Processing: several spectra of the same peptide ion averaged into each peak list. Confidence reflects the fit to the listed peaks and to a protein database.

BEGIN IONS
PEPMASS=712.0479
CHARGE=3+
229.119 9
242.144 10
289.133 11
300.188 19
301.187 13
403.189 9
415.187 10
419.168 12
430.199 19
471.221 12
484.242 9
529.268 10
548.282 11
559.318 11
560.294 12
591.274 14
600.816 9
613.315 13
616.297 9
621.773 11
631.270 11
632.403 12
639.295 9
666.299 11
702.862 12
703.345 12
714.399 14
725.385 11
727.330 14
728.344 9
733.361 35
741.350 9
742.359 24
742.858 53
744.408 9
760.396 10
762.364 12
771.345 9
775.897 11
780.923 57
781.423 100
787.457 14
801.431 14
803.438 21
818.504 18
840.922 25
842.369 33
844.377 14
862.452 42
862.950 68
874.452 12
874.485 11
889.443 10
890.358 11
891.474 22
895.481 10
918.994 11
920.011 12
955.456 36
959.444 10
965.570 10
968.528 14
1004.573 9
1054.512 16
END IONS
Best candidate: QLVLPVPAFN(+0.98)VIN(+0.98)GGSHAGNK, 98%
Calculated mass: 2133.1219 Da
Source protein: Enolase 2 (ENO2, P42895)
Location: 148-168
Stretches of unproven order: Q1-L2, V3-L4, P5-V6, P7-A8, S16-K21
Explained peaks: {"b2": 242.144, "y6": 613.315, "b6-H2O": 632.403, "y8": 727.330, "y8 isotope": 728.344, "y15^2+": 742.858, "b8": 818.504, "y17^2+": 840.922, "y9": 842.369, "y10": 955.456, "b9": 965.570, "y11": 1054.512}

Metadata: The sample under study is from Zea mays. Ion dissociation was performed by CID.